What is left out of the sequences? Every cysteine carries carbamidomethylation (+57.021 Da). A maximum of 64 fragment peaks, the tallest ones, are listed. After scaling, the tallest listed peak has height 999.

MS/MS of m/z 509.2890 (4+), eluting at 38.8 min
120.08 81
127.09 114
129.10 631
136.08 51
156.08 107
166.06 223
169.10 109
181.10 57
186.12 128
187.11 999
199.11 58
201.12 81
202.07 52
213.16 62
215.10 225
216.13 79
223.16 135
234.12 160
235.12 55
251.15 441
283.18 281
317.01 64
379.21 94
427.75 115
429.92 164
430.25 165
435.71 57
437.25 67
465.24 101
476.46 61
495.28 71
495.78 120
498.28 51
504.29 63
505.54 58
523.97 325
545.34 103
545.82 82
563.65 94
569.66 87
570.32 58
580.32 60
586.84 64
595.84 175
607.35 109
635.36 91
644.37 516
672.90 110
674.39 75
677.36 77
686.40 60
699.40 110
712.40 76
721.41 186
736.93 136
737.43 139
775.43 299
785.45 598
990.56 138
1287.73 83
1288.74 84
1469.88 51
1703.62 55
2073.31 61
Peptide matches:
1. DVLHPGKPTVSKTEIREK 99%
Modified residues: none; Molecular formula: C89H152N26O28; Intensity explained: 73%; Bonds covered: 10 of 17; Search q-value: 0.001; Source protein: 40S ribosomal protein S24 (LOC113494829, A0A7E5VLP1); Protein's organism: Trichoplusia ni; Precursor neutral mass: 2033.127 Da; Termini: one end was not made by the enzyme; Stretches of unproven order: D1-V2, G6-K7, T9-V10, S11-K12, I15-K18
Fragment assignments:
545.34 → y4+
674.39 → y5+
775.43 → y6+
990.56 → y8+
495.78 → y8++
595.84 → y10++
1287.73 → y11+
644.37 → y11++
429.92 → y11+++
736.93 → y13++
785.45 → y14++
523.97 → y14+++
569.66 → y15+++
607.35 → y16+++
215.10 → b2+
465.24 → b4+
129.10 → y1-H2O+
379.21 → y6-H2O++
586.84 → y10-H2O++
635.36 → y11-H2O++
187.11 → a2+
437.25 → a4+
181.10 → PT-H2O internal
186.12 → GK internal
199.11 → PT internal
201.12 → TV internal
213.16 → VL internal
216.13 → SK internal
223.16 → LH-CO internal
235.12 → HP internal
251.15 → LH internal
283.18 → PGK internal
430.25 → y11+++ M+1
737.43 → y13++ M+1
1288.74 → y11+ M+1

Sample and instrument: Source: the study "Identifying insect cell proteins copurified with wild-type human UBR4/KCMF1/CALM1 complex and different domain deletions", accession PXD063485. Organism: Trichoplusia ni. Conditions of this sample: strain: High Five cells; material: purified recombinant human UBR4/KCMF1/CALM1 complex with copurified insect proteins; extract: HisTrap affinity and size-exclusion purification. Proteolytic enzyme: Asp-N. MS/MS on Orbitrap Exploris 480, fragmentation by HCD.